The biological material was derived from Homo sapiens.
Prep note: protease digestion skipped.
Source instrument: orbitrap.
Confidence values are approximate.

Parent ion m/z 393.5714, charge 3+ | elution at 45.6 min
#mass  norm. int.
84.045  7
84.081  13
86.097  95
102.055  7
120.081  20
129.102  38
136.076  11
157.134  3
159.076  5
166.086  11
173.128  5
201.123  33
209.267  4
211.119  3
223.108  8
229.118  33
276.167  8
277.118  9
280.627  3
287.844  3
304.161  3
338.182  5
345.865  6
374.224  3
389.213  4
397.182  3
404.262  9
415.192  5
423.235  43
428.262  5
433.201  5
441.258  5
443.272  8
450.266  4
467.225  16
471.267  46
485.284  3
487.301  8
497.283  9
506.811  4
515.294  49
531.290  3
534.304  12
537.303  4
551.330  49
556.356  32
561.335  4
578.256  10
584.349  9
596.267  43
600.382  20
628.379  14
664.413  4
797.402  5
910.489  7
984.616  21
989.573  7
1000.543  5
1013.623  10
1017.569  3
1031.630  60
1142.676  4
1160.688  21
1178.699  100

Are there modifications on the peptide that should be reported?
Nope.

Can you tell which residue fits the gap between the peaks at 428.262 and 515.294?
The separation is 87.032, consistent with serine (S) at residue mass 87.032.

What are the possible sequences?
- ARLSSIKTRF (secure, 99%)

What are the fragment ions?
84.081 immonium K-NH3, 86.097 immonium L/I, 120.081 immonium F, 166.086 y1, 211.119 b2-NH3, 276.167 y4(2+), 423.235 y3, 428.262 b4, 487.301 a5, 497.283 b5-H2O, 515.294 b5, 534.304 y4-NH3, 551.330 y4, 600.382 a6, 628.379 b6, 664.413 y5, 1013.623 b9, 1178.699 precursor
Likely interfering peptide: GRLSGIEERY [z=3] - 338.182 y2, 467.225 y3, 471.267 b5, 584.349 b6, 596.267 y4